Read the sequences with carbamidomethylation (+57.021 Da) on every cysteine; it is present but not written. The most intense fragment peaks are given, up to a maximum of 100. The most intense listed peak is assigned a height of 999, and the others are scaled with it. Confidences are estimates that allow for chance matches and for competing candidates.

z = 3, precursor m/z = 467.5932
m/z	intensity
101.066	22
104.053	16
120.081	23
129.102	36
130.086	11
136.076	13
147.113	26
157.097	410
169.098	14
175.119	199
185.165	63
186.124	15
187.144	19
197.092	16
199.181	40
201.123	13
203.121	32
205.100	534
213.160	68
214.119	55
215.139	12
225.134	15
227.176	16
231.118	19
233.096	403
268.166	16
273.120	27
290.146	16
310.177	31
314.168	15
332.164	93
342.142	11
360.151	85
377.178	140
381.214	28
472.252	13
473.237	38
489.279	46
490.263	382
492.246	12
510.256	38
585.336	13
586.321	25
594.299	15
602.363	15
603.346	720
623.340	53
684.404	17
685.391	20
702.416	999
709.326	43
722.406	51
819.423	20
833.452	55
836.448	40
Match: KKHEEFISNIR
Chance of being right: 90%
Mods: none
Chemical formula: C62H101N19O18
Theoretical neutral mass: 1399.7572 Da
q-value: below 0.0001
Neutral mass: 1399.758 Da
Peak labels: 120.081 = imm(F) | 129.102 = b2 2+ | 175.119 = y1 | 472.252 = y4-NH3 | 489.279 = y4 | 585.336 = y5-NH3 | 602.363 = y5
Likely also present: TMVLISDR (2+, m/z 467.75): 233.096 = b2 | 290.146 = y2 | 332.164 = b3 | 377.178 = y3 | 490.263 = y4 | 603.346 = y5 | 702.416 = y6 | 833.452 = y7

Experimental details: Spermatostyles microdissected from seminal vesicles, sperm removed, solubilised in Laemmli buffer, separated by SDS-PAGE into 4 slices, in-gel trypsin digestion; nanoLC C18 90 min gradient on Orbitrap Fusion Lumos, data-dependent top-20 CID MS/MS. Conditions of this sample: organism: Cuerna striata; material: spermatostyles (pooled from several males); extract: SDS-PAGE gel slice, in-gel tryptic digest; fraction: gel slice 2. Digested with trypsin. Measurements were performed with Orbitrap Fusion Lumos as the instrument.